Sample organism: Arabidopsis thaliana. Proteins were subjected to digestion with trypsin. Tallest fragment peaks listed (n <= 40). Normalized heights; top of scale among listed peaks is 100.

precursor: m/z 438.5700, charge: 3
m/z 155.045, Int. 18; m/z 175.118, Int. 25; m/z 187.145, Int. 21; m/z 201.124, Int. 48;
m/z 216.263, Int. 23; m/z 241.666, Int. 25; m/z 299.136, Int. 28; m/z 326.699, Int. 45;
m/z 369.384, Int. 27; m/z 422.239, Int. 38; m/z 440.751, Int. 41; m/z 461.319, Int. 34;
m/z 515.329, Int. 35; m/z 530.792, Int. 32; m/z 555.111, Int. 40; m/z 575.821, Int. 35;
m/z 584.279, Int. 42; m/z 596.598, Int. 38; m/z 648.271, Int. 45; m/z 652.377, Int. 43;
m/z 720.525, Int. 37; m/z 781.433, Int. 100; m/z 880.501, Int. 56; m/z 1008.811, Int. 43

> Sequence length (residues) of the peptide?
Length: 11 residues.

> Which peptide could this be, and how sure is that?
YGNVVEHQVIR, probability 99%

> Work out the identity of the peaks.
m/z 175.118: y(1)
m/z 326.699: y(5)(2+)
m/z 440.751: y(7)(2+)
m/z 515.329: y(4)
m/z 575.821: y(10)(2+)
m/z 652.377: y(5)
m/z 781.433: y(6)
m/z 880.501: y(7)

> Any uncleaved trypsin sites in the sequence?
No, none.

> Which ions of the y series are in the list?
y1, y4, y5, y6, y7 and y10.

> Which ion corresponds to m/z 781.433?
For m/z 781.433, the assignment is y(6): the last 6 residues (EHQVIR), charge 1+.

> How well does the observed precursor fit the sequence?
Error in ppm: -0.5 (calculated m/z 438.5702).